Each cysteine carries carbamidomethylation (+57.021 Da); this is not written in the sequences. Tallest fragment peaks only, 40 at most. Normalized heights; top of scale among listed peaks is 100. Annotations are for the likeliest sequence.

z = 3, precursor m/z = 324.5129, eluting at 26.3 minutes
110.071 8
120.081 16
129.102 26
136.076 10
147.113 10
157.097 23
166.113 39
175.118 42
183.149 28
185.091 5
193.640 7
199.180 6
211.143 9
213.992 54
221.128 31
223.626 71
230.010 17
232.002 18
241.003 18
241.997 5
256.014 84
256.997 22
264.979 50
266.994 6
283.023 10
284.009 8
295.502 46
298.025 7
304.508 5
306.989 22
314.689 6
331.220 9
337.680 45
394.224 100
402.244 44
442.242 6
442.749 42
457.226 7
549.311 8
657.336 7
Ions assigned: 175.118 (y1 +R); 331.220 (y2 +R); 166.113 (y2++); 223.626 (y3++ +D); 337.680 (y5++ +LN[Deamidated]); 394.224 (y6++ +L); 442.749 (y7++ +P); 295.502 (y7+++); 185.091 (b2 +SP); 157.097 (a2); 457.226 (int(LLN[Deamidated]D))
Interpretation: SPLLN[Deamidated]DRR
Posterior probability: 99%
Other contenders: nothing close
Mods: deamidation on N5
Elemental formula: C40H70N14O14
Monoisotopic mass: 970.5196 Da
Error: -2.8 ppm
Bonds covered: 6 of 7
Protein match: Serine/threonine-protein kinase PRP4 homolog (PRP4K, Q13523)
Precursor neutral mass: 970.517 Da
Order taken from the database: L4-N5

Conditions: The sample was sourced from Homo sapiens. For digestion, trypsin was used. The peptide ions were fragmented by HCD.